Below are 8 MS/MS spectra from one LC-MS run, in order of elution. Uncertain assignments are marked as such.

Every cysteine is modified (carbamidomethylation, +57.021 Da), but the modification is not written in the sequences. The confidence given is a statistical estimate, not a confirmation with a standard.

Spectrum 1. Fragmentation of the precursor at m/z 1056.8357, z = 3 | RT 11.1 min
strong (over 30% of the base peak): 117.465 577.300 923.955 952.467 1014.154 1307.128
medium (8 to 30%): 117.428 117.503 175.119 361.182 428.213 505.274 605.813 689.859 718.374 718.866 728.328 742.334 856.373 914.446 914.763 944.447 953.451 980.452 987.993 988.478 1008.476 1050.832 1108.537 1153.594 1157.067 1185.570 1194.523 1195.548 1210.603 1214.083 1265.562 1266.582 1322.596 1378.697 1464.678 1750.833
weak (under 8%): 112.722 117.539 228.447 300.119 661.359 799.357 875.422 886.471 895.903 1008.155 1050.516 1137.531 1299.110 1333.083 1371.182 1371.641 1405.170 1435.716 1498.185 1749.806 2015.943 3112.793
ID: unknown

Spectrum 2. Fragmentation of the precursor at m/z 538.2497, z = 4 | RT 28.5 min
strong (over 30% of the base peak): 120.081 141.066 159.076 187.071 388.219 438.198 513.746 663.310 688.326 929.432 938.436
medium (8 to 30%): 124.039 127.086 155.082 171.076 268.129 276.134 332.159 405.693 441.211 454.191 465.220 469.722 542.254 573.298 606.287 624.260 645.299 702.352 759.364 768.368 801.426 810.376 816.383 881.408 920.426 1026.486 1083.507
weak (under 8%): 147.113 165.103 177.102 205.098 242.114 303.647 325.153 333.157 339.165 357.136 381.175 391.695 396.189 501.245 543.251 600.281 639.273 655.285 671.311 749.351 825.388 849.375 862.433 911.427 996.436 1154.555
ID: GEP(ox)GPP(ox)GPAGFAGPP(ox)GADGQP(ox)GAK, 70%
Identified fragments:
  120.081 imm(F)
  127.086 internal-GP-CO
  147.113 y1
  155.082 internal-GP
  159.076 a2
  171.076 internal-P(ox)G
  177.102 internal-GF-CO
  187.071 b2
  205.098 internal-GF
  242.114 internal-QP(ox)
  268.129 internal-P(ox)GP
  276.134 internal-AGF
  325.153 internal-GPP(ox)G
  333.157 internal-GFAG
  339.165 internal-P(ox)GPA
  357.136 b4
  381.175 internal-P(ox)GPP(ox)
  388.219 y4
  396.189 internal-P(ox)GPAG
  438.198 internal-P(ox)GPP(ox)G
  454.191 b5
  465.220 y10++
  501.245 internal-PAGFAG
  513.746 y11++
  542.254 y12++
  573.298 y6
  624.260 b7
  688.326 y7
  759.364 y8
  816.383 y9
  849.375 b10
  911.427 y10-H2O
  929.432 y10
  996.436 b11
  1026.486 y11
  1083.507 y12

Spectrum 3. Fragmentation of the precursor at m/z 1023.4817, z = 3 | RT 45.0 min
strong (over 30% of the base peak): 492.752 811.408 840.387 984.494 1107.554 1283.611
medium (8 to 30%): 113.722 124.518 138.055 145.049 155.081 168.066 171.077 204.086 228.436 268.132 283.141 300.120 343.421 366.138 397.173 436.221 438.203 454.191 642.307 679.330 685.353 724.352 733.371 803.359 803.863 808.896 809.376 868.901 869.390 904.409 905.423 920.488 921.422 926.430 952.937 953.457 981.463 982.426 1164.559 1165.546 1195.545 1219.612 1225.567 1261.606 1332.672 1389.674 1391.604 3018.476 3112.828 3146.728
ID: GPQGLQGQQGGVGPAGPP(ox)GEP(ox)GEP(ox)GPM(ox)GPIGAR, 15%; or GPQGLQGQQGGVGPAGPP(ox)GEP(ox)GEPGPM(ox)GP(ox)IGAR, 10%; or GPQGLQGQQGGVGPAGPP(ox)GEP(ox)GEP(ox)GP(ox)MGPIGAR, 5%; or GPQGLQGQQGGVGPAGPP(ox)GEP(ox)GEP(ox)GPMGP(ox)IGAR, 5%
Localization is not certain.
Identified fragments, taking the likeliest candidate:
  155.081 b2
  171.077 internal-P(ox)G
  283.141 b3
  300.120 internal-P(ox)GE
  397.173 internal-PP(ox)GE
  436.221 y9++
  492.752 y10++
  642.307 y13++
  840.387 y17++
  868.901 y18++
  904.409 y19++
  952.937 y20++
  981.463 y21++
  984.494 y10
  1107.554 b12
  1164.559 b13
  1219.612 y13-CH4SO
  1261.606 b14
  1283.611 y13
  1332.672 b15
  1389.674 b16

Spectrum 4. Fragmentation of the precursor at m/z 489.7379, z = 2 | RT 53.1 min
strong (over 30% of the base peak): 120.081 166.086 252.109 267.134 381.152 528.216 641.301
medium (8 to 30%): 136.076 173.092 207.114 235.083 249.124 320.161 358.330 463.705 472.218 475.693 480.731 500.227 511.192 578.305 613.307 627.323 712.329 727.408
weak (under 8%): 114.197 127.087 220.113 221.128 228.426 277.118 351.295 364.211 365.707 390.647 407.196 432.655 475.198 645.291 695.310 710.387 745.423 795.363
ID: NHEFIATF, 99%
Identified fragments:
  120.081 imm(F)
  166.086 y1
  173.092 internal-AT
  235.083 b2-NH3
  249.124 y2-H2O
  252.109 b2
  267.134 y2
  277.118 internal-EF
  320.161 y3-H2O
  381.152 b3
  407.196 b7++
  480.731 parent-H2O++
  500.227 a4
  511.192 b4-NH3
  528.216 b4
  613.307 a5
  641.301 b5
  695.310 b6-NH3
  712.329 b6
  795.363 b7-H2O

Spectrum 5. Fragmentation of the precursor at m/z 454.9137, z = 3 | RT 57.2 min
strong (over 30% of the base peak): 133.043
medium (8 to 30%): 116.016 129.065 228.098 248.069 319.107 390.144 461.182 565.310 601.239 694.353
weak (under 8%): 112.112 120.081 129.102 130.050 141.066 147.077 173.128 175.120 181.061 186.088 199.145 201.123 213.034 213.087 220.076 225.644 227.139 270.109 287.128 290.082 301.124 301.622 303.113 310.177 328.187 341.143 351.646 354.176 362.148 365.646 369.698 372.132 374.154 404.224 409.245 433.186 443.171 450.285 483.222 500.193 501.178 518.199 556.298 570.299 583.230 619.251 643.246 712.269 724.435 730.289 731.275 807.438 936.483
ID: (+26)-ISTVELEDFKR, 85%
Identified fragments:
  112.112 a1
  120.081 imm(F)
  175.120 y1
  199.145 a2
  225.644 y3++
  227.139 b2
  310.177 b3-H2O
  328.187 b3
  404.224 y6++
  409.245 b4-H2O
  450.285 y3
  556.298 b5
  565.310 y4
  694.353 y5
  807.438 y6
  936.483 y7

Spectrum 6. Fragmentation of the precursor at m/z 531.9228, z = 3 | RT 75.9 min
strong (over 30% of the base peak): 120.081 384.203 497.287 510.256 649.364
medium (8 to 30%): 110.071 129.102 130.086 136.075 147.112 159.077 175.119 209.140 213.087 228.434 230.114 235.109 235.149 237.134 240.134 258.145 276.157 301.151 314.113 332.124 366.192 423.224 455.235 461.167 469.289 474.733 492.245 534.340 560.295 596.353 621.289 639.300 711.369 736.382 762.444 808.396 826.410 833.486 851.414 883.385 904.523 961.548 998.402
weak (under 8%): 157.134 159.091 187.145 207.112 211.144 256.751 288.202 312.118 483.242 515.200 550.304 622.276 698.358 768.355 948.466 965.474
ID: HVFIVDDFE(-h2o)SFEK, 35%; or HVFIVDDFES(-h2o)FEK, 25%; or HVFIVDD(-h2o)FESFEK, 10%
Localization is not certain.
Identified fragments, taking the likeliest candidate:
  110.071 imm(H)
  120.081 imm(F)
  129.102 y1-H2O
  130.086 y1-NH3
  147.112 y1
  207.112 internal-SF-CO
  209.140 a2
  235.109 internal-SF
  237.134 b2
  258.145 y2-H2O
  276.157 y2
  366.192 b3-H2O
  384.203 b3
  423.224 y3
  461.167 internal-DFE(-h2o)S
  469.289 a4
  492.245 y4-H2O
  497.287 b4
  510.256 y4
  596.353 b5
  621.289 y5
  768.355 y6
  808.396 b7-H2O
  826.410 b7
  883.385 y7
  998.402 y8

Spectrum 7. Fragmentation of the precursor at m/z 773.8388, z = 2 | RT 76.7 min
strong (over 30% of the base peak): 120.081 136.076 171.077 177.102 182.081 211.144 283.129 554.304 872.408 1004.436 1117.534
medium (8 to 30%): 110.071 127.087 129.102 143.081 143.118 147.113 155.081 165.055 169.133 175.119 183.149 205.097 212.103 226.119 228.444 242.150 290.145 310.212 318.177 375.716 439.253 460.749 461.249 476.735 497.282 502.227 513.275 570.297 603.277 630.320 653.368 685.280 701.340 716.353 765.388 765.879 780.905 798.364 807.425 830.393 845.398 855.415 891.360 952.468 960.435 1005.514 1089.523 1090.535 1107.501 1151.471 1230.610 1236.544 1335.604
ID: GFFDPNTEENLTY, 65%
Identified fragments:
  120.081 imm(F)
  136.076 imm(Y)
  177.102 a2
  182.081 y1
  205.097 b2
  283.129 y2
  685.280 internal-PNTEEN
  891.360 b8-NH3
  1151.471 b10

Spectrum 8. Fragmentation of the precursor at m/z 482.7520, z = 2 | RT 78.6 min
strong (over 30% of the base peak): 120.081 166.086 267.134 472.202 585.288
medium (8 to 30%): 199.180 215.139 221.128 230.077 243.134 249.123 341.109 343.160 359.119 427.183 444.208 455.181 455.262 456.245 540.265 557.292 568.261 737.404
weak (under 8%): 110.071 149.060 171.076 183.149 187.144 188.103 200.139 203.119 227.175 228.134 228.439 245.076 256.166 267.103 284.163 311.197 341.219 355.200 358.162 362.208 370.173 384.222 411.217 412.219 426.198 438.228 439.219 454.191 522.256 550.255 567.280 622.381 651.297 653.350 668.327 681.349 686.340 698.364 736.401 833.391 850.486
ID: IEDNLITF, 99%
Identified fragments:
  120.081 imm(F)
  166.086 y1
  199.180 internal-LI-CO
  200.139 internal-NL-CO
  215.139 a2
  227.175 internal-LI
  228.134 internal-NL
  230.077 internal-DN
  243.134 b2
  245.076 internal-ED
  249.123 y2-H2O
  267.134 y2
  341.109 internal-EDN-H2O
  341.219 internal-NLI
  343.160 internal-DNL
  358.162 b3
  359.119 internal-EDN
  362.208 y3-H2O
  444.208 a4
  454.191 b4-H2O
  455.181 b4-NH3
  456.245 internal-DNLI
  472.202 b4
  557.292 a5
  567.280 b5-H2O
  568.261 b5-NH3
  585.288 b5
  681.349 b6-NH3

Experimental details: Sample origin: Rattus norvegicus. The study profiles the proteins in two decellularized rat-derived scaffolds to judge their capacity to induce vascular regeneration as vascular grafts. It compares a decellularized polycaprolactone fiber skeleton reinforced biotube with decellularized thoracic artery using label-free proteomics. Decellularized scaffolds trypsin-digested; peptides separated on EASY-nLC 1000 nano-UHPLC, NSI ionization, analysed label-free (4D) on Orbitrap Exploris 480. The sample: material: decellularized polycaprolactone fiber reinforced biotube. Proteins were digested with trypsin. Peptides were fragmented with HCD.